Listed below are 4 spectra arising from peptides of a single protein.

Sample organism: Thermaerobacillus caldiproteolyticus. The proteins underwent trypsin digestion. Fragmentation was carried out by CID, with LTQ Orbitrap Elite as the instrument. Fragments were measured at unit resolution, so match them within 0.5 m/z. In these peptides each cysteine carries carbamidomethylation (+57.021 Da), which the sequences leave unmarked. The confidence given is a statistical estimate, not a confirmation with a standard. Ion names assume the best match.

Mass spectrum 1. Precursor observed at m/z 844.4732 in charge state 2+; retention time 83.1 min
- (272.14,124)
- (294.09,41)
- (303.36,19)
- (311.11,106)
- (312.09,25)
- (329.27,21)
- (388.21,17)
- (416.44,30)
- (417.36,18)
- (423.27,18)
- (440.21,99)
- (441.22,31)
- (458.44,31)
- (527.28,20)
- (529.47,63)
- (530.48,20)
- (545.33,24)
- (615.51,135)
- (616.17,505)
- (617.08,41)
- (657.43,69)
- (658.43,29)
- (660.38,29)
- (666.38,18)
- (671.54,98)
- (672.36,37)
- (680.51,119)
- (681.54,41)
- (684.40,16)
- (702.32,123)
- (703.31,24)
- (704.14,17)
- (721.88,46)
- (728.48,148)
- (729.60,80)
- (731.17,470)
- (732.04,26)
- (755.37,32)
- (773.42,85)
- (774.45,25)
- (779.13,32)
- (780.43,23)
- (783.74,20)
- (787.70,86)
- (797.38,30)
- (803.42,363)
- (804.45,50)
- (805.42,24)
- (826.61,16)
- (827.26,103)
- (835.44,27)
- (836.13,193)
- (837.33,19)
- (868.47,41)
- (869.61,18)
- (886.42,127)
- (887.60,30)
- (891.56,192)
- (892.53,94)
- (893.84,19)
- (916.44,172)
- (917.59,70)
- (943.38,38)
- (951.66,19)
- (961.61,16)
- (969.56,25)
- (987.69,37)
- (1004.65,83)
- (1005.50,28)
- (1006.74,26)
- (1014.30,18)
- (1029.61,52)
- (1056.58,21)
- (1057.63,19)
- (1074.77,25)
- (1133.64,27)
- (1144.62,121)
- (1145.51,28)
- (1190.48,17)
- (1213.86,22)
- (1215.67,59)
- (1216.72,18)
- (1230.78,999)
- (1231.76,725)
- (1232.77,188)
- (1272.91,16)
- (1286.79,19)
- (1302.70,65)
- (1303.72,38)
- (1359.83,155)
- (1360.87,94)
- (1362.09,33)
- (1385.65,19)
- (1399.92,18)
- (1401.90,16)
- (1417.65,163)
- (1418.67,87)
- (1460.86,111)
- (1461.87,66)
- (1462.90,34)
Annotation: 416.44 y3, 529.47 y4, 657.43 y5, 728.48 y6, 891.56 y7, 1004.65 y8, 1133.64 y9, 1230.78 y10, 616.17 y10++, 1359.83 y11, 680.51 y11++, 1460.86 y12, 731.17 y12++, 787.70 y13++, 329.27 b3, 684.40 b6, 797.38 b7, 987.69 y8-NH3, 671.54 y11-H2O++, 311.11 b3-H2O, 440.21 b4-H2O, 666.38 b6-H2O, 780.43 b7-NH3, 943.38 b8-NH3, 530.48 y4 13C, 658.43 y5 13C, 729.60 y6 13C, 892.53 y7 13C, 1005.50 y8 13C, 1231.76 y10 13C, 1360.87 y11 13C, 1461.87 y12 13C
Top candidate: NLTEPELYAQLIKR - 99%

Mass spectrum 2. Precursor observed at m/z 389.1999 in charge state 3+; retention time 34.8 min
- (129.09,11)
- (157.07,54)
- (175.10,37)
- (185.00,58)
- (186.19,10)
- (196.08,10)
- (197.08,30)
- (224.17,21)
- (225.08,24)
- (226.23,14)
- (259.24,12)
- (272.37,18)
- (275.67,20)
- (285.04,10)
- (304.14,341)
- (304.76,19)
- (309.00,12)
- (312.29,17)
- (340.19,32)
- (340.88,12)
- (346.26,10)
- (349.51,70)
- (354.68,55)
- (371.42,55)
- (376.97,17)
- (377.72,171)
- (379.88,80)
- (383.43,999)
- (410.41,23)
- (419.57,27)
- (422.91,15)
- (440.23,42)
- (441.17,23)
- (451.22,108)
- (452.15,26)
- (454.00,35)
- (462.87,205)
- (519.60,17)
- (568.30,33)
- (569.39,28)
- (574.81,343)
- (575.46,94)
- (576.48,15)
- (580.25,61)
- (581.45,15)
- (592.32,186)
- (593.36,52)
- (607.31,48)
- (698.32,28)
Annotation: 175.10 y1, 304.14 y2, 451.22 y3, 580.25 y4, 354.68 y5++, 462.87 y7++, 157.07 y1-H2O, 224.17 b2-H2O, 225.08 b2-NH3, 440.23 b4-H2O, 568.30 b5-H2O, 698.32 b6-NH3, 383.43 parent-H2O+++, 452.15 y3 13C
Top candidate: QLSEKEFER - 99%

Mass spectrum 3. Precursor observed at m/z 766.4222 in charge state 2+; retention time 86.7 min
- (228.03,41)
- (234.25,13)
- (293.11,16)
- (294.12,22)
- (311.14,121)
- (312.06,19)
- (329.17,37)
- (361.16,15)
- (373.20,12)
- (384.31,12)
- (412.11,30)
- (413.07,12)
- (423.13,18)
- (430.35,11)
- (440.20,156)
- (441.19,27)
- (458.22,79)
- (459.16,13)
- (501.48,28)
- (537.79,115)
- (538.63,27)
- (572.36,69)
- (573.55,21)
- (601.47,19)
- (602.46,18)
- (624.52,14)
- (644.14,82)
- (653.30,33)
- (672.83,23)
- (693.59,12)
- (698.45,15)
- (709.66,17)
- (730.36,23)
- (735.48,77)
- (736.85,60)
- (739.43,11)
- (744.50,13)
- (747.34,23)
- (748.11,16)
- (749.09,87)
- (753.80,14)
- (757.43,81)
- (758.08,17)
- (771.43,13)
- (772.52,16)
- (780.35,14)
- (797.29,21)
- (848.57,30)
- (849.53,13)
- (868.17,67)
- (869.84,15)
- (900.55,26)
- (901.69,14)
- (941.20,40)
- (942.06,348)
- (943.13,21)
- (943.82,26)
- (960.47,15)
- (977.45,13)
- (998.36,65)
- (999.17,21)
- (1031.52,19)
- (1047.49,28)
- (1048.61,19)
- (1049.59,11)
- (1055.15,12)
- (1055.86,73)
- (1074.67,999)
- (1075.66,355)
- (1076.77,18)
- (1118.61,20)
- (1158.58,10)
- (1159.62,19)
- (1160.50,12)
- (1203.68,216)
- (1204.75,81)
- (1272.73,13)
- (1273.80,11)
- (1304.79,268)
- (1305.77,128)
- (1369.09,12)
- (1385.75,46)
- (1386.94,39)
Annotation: 501.48 y4, 572.36 y5, 735.48 y6, 848.57 y7, 1074.67 y9, 537.79 y9++, 1203.68 y10, 1304.79 y11, 228.03 b2, 329.17 b3, 458.22 b4, 797.29 b7, 1385.75 b12, 644.14 y11-H2O++, 311.14 b3-H2O, 440.20 b4-H2O, 757.43 parent-H2O++, 459.16 b4 13C, 573.55 y5 13C, 849.53 y7 13C, 1075.66 y9 13C, 1204.75 y10 13C, 1305.77 y11 13C, 1386.94 b12 13C
Top candidate: NLTEPELYAQLIK - 99%

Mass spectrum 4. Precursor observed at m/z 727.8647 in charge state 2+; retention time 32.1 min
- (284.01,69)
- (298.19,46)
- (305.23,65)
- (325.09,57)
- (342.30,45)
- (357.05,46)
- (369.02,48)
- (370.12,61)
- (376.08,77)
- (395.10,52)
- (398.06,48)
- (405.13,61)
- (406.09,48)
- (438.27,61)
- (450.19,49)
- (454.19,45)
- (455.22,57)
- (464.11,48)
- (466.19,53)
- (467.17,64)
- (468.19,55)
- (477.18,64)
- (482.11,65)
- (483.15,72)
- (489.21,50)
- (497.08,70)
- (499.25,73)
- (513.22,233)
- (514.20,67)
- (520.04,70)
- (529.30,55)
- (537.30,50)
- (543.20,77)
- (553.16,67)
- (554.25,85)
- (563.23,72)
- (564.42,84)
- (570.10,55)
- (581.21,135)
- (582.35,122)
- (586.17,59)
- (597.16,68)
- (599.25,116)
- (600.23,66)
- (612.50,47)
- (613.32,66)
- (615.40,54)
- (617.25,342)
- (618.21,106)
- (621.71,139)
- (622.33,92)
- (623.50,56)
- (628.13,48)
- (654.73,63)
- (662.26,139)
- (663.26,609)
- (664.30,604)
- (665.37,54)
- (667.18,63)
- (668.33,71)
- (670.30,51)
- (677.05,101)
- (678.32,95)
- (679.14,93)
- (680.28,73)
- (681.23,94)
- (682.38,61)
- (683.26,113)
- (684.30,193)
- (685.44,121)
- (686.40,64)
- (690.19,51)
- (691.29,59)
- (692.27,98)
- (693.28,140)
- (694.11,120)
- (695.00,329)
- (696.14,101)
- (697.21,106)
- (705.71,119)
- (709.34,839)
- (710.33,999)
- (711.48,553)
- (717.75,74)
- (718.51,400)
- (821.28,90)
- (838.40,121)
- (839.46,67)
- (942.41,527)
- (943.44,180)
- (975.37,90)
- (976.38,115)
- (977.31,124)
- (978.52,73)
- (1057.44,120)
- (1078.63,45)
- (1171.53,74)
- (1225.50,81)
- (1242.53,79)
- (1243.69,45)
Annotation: 305.23 y3, 376.08 y4, 617.25 y7, 942.41 y10, 1057.44 y11, 1171.53 y12, 1242.53 y13, 621.71 y13++, 678.32 y14++, 513.22 b5, 838.40 b8, 599.25 y7-H2O, 1225.50 y13-NH3, 821.28 b8-NH3, 975.37 b10-NH3, 370.12 a4, 718.51 parent-H2O++, 514.20 b5 13C, 618.21 y7 13C, 839.46 b8 13C, 943.44 y10 13C, 1243.69 y13 13C
Top candidate: VLANDPNNPGSATGK - 99%

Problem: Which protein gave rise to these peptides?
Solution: Major intracellular serine protease (HNR31_003402, A0A7V9Z9R1).

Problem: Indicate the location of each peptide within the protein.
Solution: VLANDPNNPGSATGK (118-132), QLSEKEFER (266-274), NLTEPELYAQLIK (275-287), NLTEPELYAQLIKR (275-288).

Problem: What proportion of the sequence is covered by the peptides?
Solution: Coverage = 38/324 residues = 12%.